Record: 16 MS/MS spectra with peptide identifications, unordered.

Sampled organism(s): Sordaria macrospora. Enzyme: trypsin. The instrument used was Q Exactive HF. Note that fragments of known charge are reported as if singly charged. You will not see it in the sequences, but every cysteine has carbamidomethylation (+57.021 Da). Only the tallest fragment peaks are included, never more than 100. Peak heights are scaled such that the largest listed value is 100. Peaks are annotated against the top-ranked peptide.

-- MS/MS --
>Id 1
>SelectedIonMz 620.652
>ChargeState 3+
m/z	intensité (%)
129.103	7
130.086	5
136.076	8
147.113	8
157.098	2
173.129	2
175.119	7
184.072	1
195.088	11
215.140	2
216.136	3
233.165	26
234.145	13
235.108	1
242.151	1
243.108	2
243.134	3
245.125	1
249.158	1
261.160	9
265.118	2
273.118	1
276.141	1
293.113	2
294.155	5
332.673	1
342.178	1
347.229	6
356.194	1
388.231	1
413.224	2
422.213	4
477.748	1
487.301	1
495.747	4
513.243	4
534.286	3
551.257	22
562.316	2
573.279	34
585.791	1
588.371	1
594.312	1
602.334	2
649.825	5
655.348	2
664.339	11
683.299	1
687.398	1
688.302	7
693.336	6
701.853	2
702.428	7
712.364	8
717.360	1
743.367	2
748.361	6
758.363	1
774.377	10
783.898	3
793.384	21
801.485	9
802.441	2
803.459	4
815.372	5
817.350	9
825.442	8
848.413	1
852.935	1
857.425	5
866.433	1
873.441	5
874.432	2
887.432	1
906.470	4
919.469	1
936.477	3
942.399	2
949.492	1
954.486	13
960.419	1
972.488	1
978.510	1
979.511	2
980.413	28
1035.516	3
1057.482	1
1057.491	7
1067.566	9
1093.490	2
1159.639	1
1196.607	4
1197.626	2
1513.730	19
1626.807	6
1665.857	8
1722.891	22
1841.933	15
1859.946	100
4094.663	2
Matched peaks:
129.103  y1-H2O
130.086  y1-NH3
147.113  y1
184.072  b3-H2O
216.136  y2-H2O
234.145  y2
245.125  a4
273.118  b4
347.229  y3
588.371  y5
683.299  b10-H2O
702.428  y6
801.485  y7
942.399  b13-H2O
960.419  b13
1159.639  y11
1513.730  b18
1626.807  b19
1859.946  precursor
Putative peptide: GSGAGGGTGVGDSVVNQLLSK
Assignment confidence: strong

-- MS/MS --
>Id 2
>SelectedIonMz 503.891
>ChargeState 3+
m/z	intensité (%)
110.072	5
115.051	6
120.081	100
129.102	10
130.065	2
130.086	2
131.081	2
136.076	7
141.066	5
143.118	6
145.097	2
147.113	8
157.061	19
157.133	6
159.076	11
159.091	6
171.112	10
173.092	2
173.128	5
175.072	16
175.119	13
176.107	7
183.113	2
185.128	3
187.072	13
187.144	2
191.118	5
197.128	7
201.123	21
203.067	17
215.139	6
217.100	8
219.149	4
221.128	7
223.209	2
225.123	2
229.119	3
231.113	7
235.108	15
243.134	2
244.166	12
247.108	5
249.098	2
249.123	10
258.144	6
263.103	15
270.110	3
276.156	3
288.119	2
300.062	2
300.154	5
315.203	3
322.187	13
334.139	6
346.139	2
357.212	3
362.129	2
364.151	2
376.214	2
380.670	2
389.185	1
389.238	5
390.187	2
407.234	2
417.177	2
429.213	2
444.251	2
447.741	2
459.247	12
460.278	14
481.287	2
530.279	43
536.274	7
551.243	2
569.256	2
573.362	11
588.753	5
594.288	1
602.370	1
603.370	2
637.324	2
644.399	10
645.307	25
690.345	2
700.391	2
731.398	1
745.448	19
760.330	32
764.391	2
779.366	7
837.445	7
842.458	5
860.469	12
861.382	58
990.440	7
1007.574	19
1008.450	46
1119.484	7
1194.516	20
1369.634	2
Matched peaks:
110.072  immonium H
120.081  immonium F
143.118  IG-CO internal
159.076  GE-CO internal
171.112  IG internal
175.072  a2
175.119  y1
187.072  GE internal
201.123  DI-CO internal
203.067  b2
221.128  FT-CO internal
229.119  DI internal
231.113  FT-H2O internal
249.123  FT internal
300.154  IGE internal
322.187  y2
334.139  GEF internal
346.139  FTD-H2O internal
364.151  FTD internal
380.670  y6++
459.247  y3
530.279  y4
569.256  y9++
588.753  y10-H2O++
645.307  y5
760.330  y6
861.382  y7
990.440  y8-H2O
1008.450  y8
1119.484  y9-H2O
1194.516  y10
Putative peptide: SDIGEFTDDAHFR
Assignment confidence: very strong

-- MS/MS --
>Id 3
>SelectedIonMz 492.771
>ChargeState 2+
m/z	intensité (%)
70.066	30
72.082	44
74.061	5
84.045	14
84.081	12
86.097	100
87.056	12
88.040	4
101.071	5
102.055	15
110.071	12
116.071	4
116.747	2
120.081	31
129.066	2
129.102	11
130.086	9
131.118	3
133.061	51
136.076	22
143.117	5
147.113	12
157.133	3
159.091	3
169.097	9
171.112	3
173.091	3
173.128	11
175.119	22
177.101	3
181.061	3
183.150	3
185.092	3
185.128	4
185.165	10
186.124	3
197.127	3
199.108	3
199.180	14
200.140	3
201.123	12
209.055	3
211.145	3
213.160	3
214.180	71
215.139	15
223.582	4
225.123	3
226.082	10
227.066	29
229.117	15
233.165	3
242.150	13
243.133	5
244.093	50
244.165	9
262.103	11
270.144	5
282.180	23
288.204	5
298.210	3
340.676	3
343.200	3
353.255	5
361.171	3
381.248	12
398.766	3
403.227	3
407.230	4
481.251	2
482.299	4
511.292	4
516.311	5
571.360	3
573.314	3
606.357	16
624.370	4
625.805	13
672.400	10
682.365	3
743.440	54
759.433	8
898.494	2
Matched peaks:
70.066  immonium P
72.082  immonium V
74.061  immonium T
84.045  immonium E-H2O
86.097  immonium L/I
87.056  immonium N
101.071  immonium Q
102.055  immonium E
133.061  y1
225.123  b2-NH3
242.150  b2
244.093  y2-H2O
262.103  y2
270.144  TPA internal
282.180  PAL internal
343.200  b3
361.171  y3
381.248  PALV internal
511.292  b5
606.357  b6-H2O
624.370  b6
Putative peptide: LQTPALVEN
Assignment confidence: very strong

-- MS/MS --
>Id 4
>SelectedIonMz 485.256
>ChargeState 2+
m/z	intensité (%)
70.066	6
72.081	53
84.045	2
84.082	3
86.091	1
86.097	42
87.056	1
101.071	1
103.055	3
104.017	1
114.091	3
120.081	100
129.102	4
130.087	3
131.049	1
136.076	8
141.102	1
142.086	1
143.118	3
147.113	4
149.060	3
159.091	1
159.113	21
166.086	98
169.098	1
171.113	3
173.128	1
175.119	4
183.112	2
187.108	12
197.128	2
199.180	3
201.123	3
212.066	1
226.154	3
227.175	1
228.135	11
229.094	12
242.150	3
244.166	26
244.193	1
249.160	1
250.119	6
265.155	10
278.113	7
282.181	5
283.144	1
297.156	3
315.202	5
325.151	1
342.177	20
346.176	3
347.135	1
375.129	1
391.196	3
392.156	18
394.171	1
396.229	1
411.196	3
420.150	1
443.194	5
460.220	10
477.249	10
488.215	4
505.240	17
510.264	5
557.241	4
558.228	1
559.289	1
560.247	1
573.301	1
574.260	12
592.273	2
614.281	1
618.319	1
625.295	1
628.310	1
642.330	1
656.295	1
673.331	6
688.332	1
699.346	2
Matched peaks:
72.081  immonium V
86.097  immonium L/I
87.056  immonium N
120.081  immonium F
136.076  immonium Y
159.113  SV-CO internal
166.086  y1
169.098  SV-H2O internal
173.128  IS-CO internal
183.112  IS-H2O internal
187.108  SV internal
201.123  IS internal
228.135  b2
229.094  NN internal
250.119  NY-CO internal
265.155  y2
278.113  NY internal
325.151  b3-NH3
342.177  b3
391.196  NYI internal
392.156  NNY internal
477.249  a4
488.215  b4-NH3
505.240  b4
618.319  b5
688.332  b6-NH3
Putative peptide: INNYISVF
Assignment confidence: very strong

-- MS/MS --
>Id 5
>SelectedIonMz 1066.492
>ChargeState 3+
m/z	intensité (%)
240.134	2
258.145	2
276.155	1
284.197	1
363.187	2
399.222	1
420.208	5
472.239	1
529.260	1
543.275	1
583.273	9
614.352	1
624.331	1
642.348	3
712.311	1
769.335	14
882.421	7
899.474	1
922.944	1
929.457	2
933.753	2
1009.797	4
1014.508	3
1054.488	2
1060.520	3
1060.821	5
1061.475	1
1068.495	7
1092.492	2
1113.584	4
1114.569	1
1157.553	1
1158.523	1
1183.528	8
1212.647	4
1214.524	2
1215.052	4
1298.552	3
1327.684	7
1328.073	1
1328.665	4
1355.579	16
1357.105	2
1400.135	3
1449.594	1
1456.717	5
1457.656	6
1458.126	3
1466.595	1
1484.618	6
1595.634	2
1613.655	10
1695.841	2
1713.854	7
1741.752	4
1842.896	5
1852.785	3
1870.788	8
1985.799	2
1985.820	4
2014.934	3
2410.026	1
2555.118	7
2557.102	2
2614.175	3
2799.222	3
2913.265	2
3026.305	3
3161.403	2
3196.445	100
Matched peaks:
258.145  y2-H2O
276.155  y2
284.197  b3
363.187  y3
399.222  b4
420.208  y4
472.239  VKED internal
543.275  b6
583.273  y5
614.352  a7
624.331  b7-H2O
642.348  b7
712.311  y6
769.335  y7
882.421  y8
899.474  b9
1009.797  y27+++
1014.508  b10
1060.821  precursor-NH3+++
1068.495  y9
1092.492  y19++
1113.584  b11
1158.523  b21++
1183.528  y10
1212.647  b12
1214.524  y21++
1215.052  b22++
1298.552  y11
1327.684  b13
1355.579  y12
1400.135  y25++
1456.717  b14
1457.656  y26++
1466.595  y13-H2O
1484.618  y13
1595.634  y14-H2O
1613.655  y14
1695.841  b16-H2O
1713.854  b16
1741.752  y15
1842.896  b17
1852.785  y16-H2O
1870.788  y16
1985.820  y17
2014.934  b19
2410.026  y21-H2O
2799.222  y25
Putative peptide: GLLDSGVKEDVVDEKEEGDDWLGEYGSEK
Assignment confidence: very strong

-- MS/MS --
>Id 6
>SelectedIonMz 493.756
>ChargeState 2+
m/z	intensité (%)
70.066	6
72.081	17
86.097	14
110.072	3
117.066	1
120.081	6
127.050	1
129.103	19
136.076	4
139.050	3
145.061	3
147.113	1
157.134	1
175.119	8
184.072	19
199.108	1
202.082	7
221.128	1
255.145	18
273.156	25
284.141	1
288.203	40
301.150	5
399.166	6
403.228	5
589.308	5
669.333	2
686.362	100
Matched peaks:
70.066  immonium P
72.081  immonium V
86.097  immonium L/I
117.066  a2
127.050  b2-H2O
145.061  b2
175.119  y1
184.072  b3-H2O
202.082  b3
273.156  a4
284.141  PW internal
288.203  y2
301.150  b4
399.166  PWD internal
403.228  y3
589.308  y4
669.333  y5-NH3
686.362  y5
Putative peptide: GSGVPWDIR
Assignment confidence: very strong

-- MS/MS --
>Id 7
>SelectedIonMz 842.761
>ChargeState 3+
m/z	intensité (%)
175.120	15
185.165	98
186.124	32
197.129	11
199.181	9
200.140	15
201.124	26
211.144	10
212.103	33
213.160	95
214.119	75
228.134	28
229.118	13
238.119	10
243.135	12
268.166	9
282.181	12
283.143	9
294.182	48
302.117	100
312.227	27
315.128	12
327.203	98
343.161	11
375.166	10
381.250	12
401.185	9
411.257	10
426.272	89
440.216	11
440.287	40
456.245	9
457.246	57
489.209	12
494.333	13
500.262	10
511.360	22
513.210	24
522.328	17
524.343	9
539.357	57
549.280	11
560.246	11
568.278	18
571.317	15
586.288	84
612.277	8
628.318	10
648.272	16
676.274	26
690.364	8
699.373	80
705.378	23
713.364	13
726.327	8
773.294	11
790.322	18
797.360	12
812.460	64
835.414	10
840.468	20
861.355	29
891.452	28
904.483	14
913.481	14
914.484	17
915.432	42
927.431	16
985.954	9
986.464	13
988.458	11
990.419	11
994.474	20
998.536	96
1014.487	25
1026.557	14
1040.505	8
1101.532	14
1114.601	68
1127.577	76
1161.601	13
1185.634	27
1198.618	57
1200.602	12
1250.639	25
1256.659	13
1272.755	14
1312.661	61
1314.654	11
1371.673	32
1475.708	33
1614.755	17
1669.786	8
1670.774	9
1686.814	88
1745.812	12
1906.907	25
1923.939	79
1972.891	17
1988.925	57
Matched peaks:
185.165  a2
186.124  VN-CO internal
200.140  NI-CO internal
211.144  IP internal
212.103  PN internal
213.160  b2
214.119  VN internal
228.134  NI internal
243.135  IE internal
268.166  IPG internal
294.182  y2
302.117  PGM[Oxidation] internal
312.227  b3
315.128  NAE internal
327.203  IVN internal
375.166  PNY internal
426.272  b4
440.216  y3-NH3
440.287  IVNI internal
457.246  y3
489.209  PNYN internal
511.360  a5
513.210  PGM[Oxidation]PN internal
522.328  b5-NH3
539.357  b5
560.246  PNYNA internal
568.278  y4-H2O
586.288  y4
676.274  PGM[Oxidation]PNY internal
699.373  y5
812.460  y6
840.468  b8
985.954  y16-NH3++
986.464  y16-NH3++ M+1
994.474  y16++
998.536  y7
1127.577  y8
1198.618  y9
1312.661  y10
1669.786  y13-NH3
1686.814  y13
1923.939  y16-CH4SO
Putative peptide: VIVNIPGM[Oxidation]PNYNAEWLIEYFK
Assignment confidence: very strong

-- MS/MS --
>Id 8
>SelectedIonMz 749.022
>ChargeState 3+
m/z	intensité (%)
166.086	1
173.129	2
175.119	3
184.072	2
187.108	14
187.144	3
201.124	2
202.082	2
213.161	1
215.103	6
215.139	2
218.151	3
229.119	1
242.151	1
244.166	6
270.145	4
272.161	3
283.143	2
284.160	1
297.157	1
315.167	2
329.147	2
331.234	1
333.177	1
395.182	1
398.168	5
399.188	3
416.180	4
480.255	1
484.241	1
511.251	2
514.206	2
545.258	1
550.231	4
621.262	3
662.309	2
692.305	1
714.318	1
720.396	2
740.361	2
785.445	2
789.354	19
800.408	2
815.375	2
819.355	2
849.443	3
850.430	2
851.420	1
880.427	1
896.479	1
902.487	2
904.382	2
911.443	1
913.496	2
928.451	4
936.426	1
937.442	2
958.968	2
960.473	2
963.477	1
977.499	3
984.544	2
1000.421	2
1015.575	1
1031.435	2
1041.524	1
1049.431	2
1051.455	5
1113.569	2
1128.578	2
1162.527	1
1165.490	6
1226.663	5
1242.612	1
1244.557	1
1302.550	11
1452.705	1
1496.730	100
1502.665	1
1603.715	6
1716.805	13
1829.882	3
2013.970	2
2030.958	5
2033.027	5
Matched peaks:
187.108  a2
201.124  y2-NH3
215.103  b2
218.151  y2
297.157  PAAG internal
315.167  y3-H2O
329.147  b3
333.177  y3
395.182  y8++
398.168  b4-H2O
416.180  b4
511.251  b5-H2O
514.206  HNFD internal
550.231  y5
621.262  y6
692.305  y7
789.354  y8
904.382  y9
958.968  y18++
1051.455  y10
1165.490  y11
1302.550  y12
1502.665  y14
1603.715  y15
1716.805  y16
1829.882  y17
2013.970  y19-NH3
2030.958  y19
Putative peptide: DVNSILTSIHNFDPAAGCDAK
Assignment confidence: very strong

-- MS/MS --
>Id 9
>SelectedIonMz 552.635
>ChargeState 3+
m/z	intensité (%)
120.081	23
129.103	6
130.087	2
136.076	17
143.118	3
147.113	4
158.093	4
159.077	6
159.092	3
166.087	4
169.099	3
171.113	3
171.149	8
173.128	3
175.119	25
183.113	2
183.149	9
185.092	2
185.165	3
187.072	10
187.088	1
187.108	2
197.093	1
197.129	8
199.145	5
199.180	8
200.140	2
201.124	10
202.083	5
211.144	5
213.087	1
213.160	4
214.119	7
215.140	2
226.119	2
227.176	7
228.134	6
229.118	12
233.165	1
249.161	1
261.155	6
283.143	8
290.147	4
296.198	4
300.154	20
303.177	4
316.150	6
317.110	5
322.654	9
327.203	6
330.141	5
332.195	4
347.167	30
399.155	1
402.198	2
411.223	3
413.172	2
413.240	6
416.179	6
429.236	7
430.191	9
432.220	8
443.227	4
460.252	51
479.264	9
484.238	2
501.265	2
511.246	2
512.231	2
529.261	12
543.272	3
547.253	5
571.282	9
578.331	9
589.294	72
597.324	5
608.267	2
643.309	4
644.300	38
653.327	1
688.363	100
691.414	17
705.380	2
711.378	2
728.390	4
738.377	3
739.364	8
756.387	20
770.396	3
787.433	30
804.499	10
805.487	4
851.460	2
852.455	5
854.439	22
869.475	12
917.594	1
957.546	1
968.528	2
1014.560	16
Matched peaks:
143.118  IG-CO internal
158.093  y1-NH3
171.113  IG internal
171.149  VV-CO internal
175.119  y1
185.165  LV-CO internal
197.093  b2-NH3
199.145  VV internal
199.180  II-CO internal
201.124  DI-CO internal
202.083  NS internal
213.160  LV internal
214.119  b2
227.176  II internal
228.134  IGG internal
229.118  DI internal
283.143  b3-H2O
290.147  y2
300.154  EIG internal
316.150  SDI internal
317.110  NSD internal
327.203  GGLV internal
330.141  y3-NH3
347.167  y3
399.155  b4-NH3
416.179  b4
429.236  SDII internal
430.191  NSDI internal
443.227  y4-NH3
460.252  y4
501.265  a5
511.246  b5-H2O
512.231  b5-NH3
529.261  b5
571.282  y5-H2O
589.294  y5
688.363  y6
728.390  a8
738.377  b8-H2O
739.364  b8-NH3
756.387  b8
787.433  y7
851.460  b9-H2O
852.455  b9-NH3
869.475  b9
957.546  y9
1014.560  y10
Putative peptide: VNSDIIGGLVVEIGDR
Assignment confidence: very strong

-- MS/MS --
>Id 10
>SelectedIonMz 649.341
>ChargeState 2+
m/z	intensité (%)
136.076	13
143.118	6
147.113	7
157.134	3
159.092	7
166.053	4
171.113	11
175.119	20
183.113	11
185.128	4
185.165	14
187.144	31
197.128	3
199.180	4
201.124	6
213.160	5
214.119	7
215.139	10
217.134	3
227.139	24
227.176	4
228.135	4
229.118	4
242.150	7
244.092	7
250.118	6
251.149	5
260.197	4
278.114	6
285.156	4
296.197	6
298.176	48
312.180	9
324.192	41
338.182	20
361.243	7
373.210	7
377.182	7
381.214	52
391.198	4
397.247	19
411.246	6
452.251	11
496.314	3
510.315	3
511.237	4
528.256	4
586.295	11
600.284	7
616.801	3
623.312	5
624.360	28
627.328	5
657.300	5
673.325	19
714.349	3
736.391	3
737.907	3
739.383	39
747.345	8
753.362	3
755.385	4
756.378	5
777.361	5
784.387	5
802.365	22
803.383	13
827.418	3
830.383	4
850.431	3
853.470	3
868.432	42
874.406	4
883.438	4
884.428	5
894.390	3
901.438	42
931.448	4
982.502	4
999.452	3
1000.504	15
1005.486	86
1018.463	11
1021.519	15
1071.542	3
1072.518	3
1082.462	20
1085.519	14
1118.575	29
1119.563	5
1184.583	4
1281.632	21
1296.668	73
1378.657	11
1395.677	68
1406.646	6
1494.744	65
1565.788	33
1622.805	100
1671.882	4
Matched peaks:
147.113  y1
185.165  a2
213.160  b2
623.312  y5
736.391  y6
1021.519  y9-CH4SO
1085.519  y9
1184.583  y10
Putative peptide: IVDSFITLDM[Oxidation]K
Assignment confidence: strong

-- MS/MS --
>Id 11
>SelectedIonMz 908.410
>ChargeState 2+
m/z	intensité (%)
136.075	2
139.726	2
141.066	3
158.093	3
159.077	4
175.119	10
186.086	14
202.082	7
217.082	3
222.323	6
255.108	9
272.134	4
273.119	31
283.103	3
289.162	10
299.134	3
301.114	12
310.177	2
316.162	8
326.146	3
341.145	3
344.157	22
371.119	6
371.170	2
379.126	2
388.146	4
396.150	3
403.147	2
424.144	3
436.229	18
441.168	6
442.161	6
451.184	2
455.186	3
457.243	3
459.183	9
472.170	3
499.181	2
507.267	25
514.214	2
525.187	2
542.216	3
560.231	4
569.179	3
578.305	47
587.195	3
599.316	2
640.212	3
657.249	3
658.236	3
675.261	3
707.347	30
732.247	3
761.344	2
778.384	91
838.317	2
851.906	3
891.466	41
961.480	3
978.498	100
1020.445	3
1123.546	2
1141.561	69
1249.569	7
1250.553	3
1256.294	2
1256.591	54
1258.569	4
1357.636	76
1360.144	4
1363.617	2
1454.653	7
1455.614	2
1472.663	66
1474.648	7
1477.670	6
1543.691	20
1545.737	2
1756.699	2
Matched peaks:
136.075  immonium Y
158.093  y1-NH3
175.119  y1
217.082  b2
459.183  EQSN internal
657.249  b6-H2O
658.236  b6-NH3
675.261  b6
838.317  b7
891.466  y7
961.480  y8-NH3
978.498  y8
1123.546  y9-H2O
1141.561  y9
Putative peptide: ESEQSNYSM[Oxidation]HPVVHR
Assignment confidence: strong

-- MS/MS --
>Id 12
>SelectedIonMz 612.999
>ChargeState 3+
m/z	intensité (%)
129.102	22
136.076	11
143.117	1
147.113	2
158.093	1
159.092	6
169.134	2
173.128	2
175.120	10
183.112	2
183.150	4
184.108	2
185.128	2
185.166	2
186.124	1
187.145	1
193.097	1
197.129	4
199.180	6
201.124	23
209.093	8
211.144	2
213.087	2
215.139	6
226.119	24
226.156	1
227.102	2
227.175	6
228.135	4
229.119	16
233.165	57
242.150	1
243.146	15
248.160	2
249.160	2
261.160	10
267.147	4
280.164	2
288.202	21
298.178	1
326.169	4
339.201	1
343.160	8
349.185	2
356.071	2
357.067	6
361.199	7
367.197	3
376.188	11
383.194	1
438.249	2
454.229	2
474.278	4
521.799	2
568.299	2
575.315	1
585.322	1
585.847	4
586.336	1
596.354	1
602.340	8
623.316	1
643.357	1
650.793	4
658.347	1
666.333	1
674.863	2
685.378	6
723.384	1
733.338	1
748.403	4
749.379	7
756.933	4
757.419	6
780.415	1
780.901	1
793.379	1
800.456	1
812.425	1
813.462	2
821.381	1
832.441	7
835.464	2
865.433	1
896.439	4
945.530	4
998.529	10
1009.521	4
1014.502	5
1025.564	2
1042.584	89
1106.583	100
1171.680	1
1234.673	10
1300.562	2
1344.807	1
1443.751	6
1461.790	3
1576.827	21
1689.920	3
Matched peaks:
158.093  y1-NH3
159.092  immonium W
175.120  y1
183.150  PL-CO internal
201.124  LD-CO internal
211.144  PL internal
226.156  KP internal
228.135  LN internal
229.119  LD internal
233.165  a2
242.150  QI internal
243.146  b2-H2O
261.160  b2
343.160  DLN internal
361.199  y2
376.188  b3
474.278  y3
585.322  y4-NH3
602.340  y4
674.863  y10++
685.378  y5-CH4SO
749.379  y5
780.415  y12-NH3++
832.441  y6-CH4SO
896.439  y6
945.530  y7-CH4SO
1009.521  y7
1042.584  y8-CH4SO
1106.583  y8
1234.673  y9
1461.790  y11
1576.827  y12
1689.920  y13
Putative peptide: FLDLNKPLFM[Oxidation]QIWR
Assignment confidence: very strong

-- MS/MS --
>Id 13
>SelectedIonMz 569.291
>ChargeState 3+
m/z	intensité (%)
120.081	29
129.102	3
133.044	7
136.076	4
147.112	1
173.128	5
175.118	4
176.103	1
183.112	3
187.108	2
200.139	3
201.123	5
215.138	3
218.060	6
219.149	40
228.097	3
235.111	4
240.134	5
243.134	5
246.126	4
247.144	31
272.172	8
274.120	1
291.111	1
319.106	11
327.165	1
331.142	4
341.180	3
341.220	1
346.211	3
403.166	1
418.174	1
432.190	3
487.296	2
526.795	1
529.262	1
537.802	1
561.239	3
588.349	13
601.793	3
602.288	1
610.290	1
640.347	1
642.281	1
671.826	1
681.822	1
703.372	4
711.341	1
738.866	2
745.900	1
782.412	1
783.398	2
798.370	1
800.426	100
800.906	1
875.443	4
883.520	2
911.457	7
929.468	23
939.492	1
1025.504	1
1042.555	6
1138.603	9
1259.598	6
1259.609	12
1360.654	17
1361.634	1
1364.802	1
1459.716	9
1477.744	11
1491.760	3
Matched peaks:
120.081  immonium F
133.044  immonium C(cam)
173.128  VT-CO internal
175.118  y1
183.112  VT-H2O internal
201.123  VT internal
215.138  LE-CO internal
218.060  GC internal
219.149  a2
243.134  LE internal
246.126  CL-CO internal
247.144  b2
272.172  y2
274.120  CL internal
319.106  TGC internal
331.142  GCL internal
346.211  b3
403.166  CLE internal
418.174  VTGC internal
432.190  TGCL internal
487.296  y4
529.262  PDTSK internal
588.349  y5
601.793  y10++
671.826  y12-H2O++
703.372  y6
782.412  y7-H2O
783.398  y7-NH3
800.426  y7
911.457  y8-H2O
929.468  y8
1042.555  y9
1259.609  y11
1360.654  y12
1459.716  y13
Putative peptide: VFVTGCLEPDTSKPR
Assignment confidence: very strong

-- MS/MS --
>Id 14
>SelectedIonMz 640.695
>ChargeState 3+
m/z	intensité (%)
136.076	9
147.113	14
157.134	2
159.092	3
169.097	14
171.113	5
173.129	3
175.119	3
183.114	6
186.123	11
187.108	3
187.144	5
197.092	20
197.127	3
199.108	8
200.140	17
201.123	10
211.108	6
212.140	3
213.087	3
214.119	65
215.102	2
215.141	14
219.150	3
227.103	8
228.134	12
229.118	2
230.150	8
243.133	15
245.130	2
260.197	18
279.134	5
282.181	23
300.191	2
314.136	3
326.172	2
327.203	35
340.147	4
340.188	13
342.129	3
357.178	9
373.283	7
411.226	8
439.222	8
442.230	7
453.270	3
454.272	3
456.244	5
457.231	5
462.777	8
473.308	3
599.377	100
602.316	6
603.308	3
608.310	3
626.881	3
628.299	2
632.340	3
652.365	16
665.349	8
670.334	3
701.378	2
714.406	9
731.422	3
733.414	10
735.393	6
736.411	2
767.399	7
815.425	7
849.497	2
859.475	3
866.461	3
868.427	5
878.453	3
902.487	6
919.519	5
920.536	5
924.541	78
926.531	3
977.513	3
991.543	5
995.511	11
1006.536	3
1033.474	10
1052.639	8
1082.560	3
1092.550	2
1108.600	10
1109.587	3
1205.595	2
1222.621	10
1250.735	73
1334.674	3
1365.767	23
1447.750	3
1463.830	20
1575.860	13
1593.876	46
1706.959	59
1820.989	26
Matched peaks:
147.113  y1
171.113  PT-CO internal
186.123  a2
187.108  VD-CO internal
187.144  y3++
197.092  b2-NH3
199.108  PT internal
200.140  NI-CO internal
201.123  EV-CO internal
211.108  EV-H2O internal
212.140  TK-H2O internal
213.087  DP internal
214.119  b2
215.102  VD internal
215.141  IE-CO internal
227.103  PE internal
228.134  NI internal
229.118  EV internal
230.150  TK internal
243.133  IE internal
260.197  y2
300.191  y5++
314.136  DPT internal
326.172  PID internal
327.203  b3
340.188  PEI internal
342.129  DPE internal
357.178  NIE internal
373.283  y3
439.222  b4-NH3
442.230  DPTK internal
453.270  PEII internal
456.244  b4
457.231  IEVD internal
462.777  y8++
599.377  y5
652.365  PTKPID internal
665.349  PIDPEI internal
670.334  b6
701.378  b13-NH3++
714.406  y6
767.399  b7
868.427  b8
902.487  y16-NH3++
924.541  y8
1052.639  y9
1250.735  y11
1365.767  y12
1575.860  y14-H2O
1593.876  y14
1706.959  y15
1820.989  y16
Putative peptide: VNIEVDPTKPIDPEIIK
Assignment confidence: very strong

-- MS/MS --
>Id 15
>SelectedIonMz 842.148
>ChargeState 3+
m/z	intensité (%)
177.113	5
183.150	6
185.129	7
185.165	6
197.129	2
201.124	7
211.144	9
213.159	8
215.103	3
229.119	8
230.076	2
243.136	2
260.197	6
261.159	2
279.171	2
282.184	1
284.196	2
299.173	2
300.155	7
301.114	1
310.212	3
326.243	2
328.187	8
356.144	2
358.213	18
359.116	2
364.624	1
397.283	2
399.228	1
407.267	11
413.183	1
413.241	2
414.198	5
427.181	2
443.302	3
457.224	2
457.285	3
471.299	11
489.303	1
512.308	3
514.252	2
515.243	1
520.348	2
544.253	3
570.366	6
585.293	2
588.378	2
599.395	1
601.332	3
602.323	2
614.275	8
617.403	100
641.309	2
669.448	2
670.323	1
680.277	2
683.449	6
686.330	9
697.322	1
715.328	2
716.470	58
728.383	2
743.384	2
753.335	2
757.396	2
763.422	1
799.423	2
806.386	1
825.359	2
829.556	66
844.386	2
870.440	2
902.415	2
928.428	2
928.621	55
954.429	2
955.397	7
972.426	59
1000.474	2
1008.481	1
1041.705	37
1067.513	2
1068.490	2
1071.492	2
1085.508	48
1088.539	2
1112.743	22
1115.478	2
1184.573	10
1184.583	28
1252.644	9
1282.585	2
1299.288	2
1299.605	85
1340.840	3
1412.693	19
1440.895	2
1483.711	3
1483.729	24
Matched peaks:
183.150  PL-CO internal
185.129  b2
185.165  LV-CO internal
197.129  VP internal
201.124  DL-CO internal
211.144  PL internal
213.159  LV internal
215.103  VD internal
229.119  DL internal
230.076  ND internal
243.136  EL internal
260.197  y2
261.159  LF internal
284.196  ALV internal
299.173  b3
300.155  DLA internal
301.114  AND internal
310.212  LVP internal
326.243  LVL internal
328.187  LVD internal
358.213  PLF internal
397.283  LALV internal
407.267  y3
413.241  DLAL internal
414.198  b4
471.299  PLFL internal
520.348  y4
614.275  b6
617.403  y5
697.322  b7-H2O
715.328  b7
716.470  y6
829.556  y7
928.621  y8
955.397  b9-NH3
972.426  b9
1041.705  y9
1067.513  b10-H2O
1068.490  b10-NH3
1085.508  b10
1112.743  y10
1184.583  b11
1282.585  b12-NH3
1299.605  b12
1340.840  y12
1412.693  b13
1483.729  b14
Putative peptide: IANDEATQELVDLALVLVPLFLK
Assignment confidence: very strong

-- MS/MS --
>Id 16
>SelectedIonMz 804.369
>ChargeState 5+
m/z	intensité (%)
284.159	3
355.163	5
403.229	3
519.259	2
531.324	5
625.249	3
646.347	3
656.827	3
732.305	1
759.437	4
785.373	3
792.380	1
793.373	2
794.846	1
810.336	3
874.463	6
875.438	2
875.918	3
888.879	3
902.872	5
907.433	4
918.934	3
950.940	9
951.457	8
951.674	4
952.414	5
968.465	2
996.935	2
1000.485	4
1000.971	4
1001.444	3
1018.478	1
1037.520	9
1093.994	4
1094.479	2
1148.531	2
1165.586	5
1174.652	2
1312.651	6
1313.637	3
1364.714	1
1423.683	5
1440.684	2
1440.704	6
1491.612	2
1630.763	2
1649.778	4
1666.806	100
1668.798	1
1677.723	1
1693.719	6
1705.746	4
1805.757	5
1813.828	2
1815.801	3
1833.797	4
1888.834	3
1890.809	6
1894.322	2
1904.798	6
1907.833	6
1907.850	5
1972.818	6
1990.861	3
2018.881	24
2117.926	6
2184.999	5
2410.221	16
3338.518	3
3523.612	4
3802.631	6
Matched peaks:
284.159  b3-H2O
355.163  PEQ internal
403.229  y3
519.259  y8++
531.324  y4
646.347  y5
656.827  y10++
732.305  b15++
759.437  y6
785.373  y12++
874.463  y7
907.433  y14++
918.934  y15-CH4SO++
950.940  y15++
1000.485  y16++
1001.444  b20-NH3++
1037.520  y8
1093.994  b22-H2O++
1094.479  b22-NH3++
1148.531  y19-NH3++
1165.586  y9
1312.651  y10
1423.683  y11-NH3
1440.704  y11
1649.778  y13-NH3
1666.806  y13
1677.723  b31-H2O++
1705.746  b17
1813.828  y14
1815.801  b18-H2O
1833.797  b18
1890.809  b19
2018.881  b20
2117.926  b21
2184.999  y18
3523.612  y32-CH4SO
Putative peptide: LTSEGEGGSGHDAHQLEQGQVSM[Oxidation]PEQFQYDIDKVER
Assignment confidence: very strong